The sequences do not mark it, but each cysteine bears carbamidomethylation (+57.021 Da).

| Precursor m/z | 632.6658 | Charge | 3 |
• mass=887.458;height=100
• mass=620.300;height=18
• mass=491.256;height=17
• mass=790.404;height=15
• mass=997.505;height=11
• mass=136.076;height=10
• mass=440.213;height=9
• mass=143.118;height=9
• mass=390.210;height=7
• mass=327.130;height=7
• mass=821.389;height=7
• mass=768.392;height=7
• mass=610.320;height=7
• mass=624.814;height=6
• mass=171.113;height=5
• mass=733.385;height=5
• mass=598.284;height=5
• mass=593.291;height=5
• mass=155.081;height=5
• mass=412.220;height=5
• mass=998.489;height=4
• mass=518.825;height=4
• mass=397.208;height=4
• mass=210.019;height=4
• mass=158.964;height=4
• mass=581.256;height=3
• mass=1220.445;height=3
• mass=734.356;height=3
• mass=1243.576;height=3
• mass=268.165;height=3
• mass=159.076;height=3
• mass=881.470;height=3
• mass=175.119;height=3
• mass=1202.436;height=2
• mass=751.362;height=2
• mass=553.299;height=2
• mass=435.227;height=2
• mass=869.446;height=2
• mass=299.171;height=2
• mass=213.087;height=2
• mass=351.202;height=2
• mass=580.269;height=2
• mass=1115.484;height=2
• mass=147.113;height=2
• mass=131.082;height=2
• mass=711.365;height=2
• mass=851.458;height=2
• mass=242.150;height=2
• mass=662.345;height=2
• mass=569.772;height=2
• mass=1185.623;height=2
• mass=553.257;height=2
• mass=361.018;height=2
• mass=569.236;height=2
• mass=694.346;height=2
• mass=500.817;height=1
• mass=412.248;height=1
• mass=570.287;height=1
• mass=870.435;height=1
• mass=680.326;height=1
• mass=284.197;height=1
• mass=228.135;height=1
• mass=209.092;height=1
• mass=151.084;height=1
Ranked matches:
1. ASPDNIIGIQPGLETGSAR: very high, 99%
Mods: none | Formula: C80H134N24O29 | Precursor error: +0.4 ppm | Intensity explained: 77% | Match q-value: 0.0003 | From protein: ABC transporter ATP-binding protein (NCAV_1275, A0A2K5AS24) | Species: Candidatus Nitrosocaldus | Order taken from the database: A1-S2, P3-I6, G16-A18
Annotation:
175.12 → y1
390.21 → y4
491.26 → y5
620.30 → y6
733.39 → y7
790.40 → y8
887.46 → y9
1185.62 → y12
159.08 → b2
598.28 → b6
711.37 → b7
768.39 → b8
881.47 → b9
870.44 → y9-NH3
435.23 → y9-H2O++
997.51 → y10-H2O
998.49 → y10-NH3
580.27 → b6-H2O
581.26 → b6-NH3
694.35 → b7-NH3
751.36 → b8-NH3
131.08 → a2
228.14 → a3
570.29 → a6
143.12 → IG-CO internal
155.08 → PG internal
171.11 → IG internal
213.09 → PD internal
242.15 → IQ internal
268.17 → PGL internal
284.20 → IIG internal
299.17 → GIQ internal
327.13 → PDN internal
397.21 → PGLE internal
440.21 → PDNI internal
553.30 → PDNII internal
610.32 → PDNIIG internal

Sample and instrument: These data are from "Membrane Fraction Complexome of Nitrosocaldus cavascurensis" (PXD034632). Organism of origin: Candidatus Nitrosocaldus cavascurensis. Experimental condition: material: cell membrane fraction; medium: freshwater medium with 1 mM ammonium chloride and 1 mM pyruvate; setting: bioreactor batch culture at 68 °C, pH 7.0; extract: n-dodecyl-beta-D-maltoside solubilized membrane proteins, blue-native PAGE gel bands. The proteins underwent trypsin digestion. The mass spectrometer was Q Exactive HF. Fragments with a clear isotope pattern were recalculated as singly charged ions.